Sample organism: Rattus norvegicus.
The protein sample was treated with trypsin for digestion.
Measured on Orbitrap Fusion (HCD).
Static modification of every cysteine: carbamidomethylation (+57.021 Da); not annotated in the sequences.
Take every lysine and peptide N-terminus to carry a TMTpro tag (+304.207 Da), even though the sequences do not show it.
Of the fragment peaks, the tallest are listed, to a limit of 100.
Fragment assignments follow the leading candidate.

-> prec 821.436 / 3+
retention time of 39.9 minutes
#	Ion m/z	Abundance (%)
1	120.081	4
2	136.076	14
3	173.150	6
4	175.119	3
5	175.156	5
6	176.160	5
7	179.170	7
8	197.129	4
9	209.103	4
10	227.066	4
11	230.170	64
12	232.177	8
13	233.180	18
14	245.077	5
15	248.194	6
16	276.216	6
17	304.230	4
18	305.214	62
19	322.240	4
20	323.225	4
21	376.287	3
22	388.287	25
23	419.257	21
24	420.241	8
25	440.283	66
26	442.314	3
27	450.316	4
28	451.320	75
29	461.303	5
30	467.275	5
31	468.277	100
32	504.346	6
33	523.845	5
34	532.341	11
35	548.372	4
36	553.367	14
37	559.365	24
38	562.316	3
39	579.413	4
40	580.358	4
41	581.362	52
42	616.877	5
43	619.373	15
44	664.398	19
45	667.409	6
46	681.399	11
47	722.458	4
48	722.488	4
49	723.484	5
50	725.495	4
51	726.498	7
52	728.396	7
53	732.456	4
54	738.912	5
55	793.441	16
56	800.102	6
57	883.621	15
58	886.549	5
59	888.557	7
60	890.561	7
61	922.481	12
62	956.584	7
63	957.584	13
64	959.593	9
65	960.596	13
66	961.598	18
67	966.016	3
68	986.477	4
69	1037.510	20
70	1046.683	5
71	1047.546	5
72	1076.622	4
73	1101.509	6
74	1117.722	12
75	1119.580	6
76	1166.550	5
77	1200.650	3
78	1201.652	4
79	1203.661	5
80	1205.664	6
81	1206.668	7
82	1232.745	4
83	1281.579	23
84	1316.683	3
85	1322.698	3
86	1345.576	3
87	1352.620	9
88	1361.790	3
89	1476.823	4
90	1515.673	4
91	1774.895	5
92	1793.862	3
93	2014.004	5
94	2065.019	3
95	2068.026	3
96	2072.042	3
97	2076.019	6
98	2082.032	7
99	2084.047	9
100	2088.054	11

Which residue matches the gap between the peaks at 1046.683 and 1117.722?
The gap is 71.039, which matches alanine (A), residue mass 71.037.

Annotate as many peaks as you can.
451.320 = y1, 883.621 = y2, 442.314 = y2++, 1046.683 = y3, 523.845 = y3++, 1117.722 = y4, 559.365 = y4++, 1232.745 = y5, 616.877 = y5++, 1361.790 = y6, 681.399 = y6++, 1476.823 = y7, 738.912 = y7++, 468.277 = b1, 581.362 = b2, 728.396 = b3, 986.477 = b5, 1101.509 = b6, 1345.576 = b8, 664.398 = b3-CH4SO, 793.441 = b4-CH4SO, 922.481 = b5-CH4SO, 1037.510 = b6-CH4SO, 1166.550 = b7-CH4SO, 1281.579 = b8-CH4SO, 1352.620 = b9-CH4SO, 1515.673 = b10-CH4SO, 440.283 = a1, 553.367 = a2, 800.102 = parent-CH4SO+++, 667.409 = internal AYK, 136.076 = Imm-Y, 305.214 = whole tag

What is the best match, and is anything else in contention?
1. YLM(ox)EEDEDAYKK | 0.99